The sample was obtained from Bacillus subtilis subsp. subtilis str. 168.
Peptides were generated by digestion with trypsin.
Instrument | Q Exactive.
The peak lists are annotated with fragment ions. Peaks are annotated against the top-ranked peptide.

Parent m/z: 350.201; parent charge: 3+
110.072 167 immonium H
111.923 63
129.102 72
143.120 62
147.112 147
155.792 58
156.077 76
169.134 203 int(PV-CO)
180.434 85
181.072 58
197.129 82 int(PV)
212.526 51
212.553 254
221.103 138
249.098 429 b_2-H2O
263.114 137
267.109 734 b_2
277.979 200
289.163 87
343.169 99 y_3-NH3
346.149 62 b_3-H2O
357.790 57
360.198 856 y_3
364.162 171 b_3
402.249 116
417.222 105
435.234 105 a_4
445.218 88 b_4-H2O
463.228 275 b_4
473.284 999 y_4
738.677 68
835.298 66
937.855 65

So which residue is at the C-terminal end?
Residue: alanine (A).

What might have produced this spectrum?
  EHPVLLNRA	confident, 99%

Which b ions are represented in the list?
b2, b3 and b4.

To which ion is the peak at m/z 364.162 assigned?
At m/z 364.162: b_3, corresponding to the first 3 residues (EHP), charge 1+.

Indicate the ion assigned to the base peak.
For m/z 473.284, the assignment is y_4: the last 4 residues (LNRA), charge 1+.

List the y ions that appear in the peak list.
y3 and y4.